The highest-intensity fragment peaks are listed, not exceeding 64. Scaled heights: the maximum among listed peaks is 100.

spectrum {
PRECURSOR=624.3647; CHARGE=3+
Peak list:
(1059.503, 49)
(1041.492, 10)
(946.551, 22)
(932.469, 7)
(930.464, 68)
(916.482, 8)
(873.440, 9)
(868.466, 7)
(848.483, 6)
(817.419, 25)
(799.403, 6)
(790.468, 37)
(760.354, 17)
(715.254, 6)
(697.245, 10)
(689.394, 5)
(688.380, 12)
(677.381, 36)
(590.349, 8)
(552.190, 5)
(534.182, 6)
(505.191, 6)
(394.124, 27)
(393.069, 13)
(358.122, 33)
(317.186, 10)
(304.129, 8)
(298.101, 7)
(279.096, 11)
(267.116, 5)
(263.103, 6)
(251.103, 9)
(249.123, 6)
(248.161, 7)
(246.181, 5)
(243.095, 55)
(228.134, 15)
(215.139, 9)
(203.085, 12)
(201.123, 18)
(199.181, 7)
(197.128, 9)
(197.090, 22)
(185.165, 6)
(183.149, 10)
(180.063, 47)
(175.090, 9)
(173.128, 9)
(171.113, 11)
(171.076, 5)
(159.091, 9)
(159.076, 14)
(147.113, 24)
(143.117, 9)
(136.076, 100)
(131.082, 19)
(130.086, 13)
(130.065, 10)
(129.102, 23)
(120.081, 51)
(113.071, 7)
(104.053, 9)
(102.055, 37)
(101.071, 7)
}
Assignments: 101.071 Imm-Q, 102.055 Imm-E, 129.102 y1-H2O, 130.086 y1-NH3, 147.113 y1, 228.134 b2, 248.161 y2, 590.349 y5, 677.381 y6, 790.468 y7, 946.551 y9
First choice: VQGLLATELGVISTQITK
Chance of being right: 0.90
Also possible: nothing close
Modifications: none
Precursor mass error: -2.8 ppm
Matched intensity: 21%
Protein match: Lipid droplet-regulating VLDL assembly factor AUP1 (aup1, Q6PBN5)
Stretches of unproven order: V1-Q2, G3-L9, G10-V11, T14-I16

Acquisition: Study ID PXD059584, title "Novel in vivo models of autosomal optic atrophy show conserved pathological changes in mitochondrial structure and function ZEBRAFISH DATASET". The origin of the sample is Danio rerio. Conditions of this sample: material: larval heads. Digest: trypsin. Spectra were acquired on Q Exactive. Note that fragments of known charge are reported as if singly charged.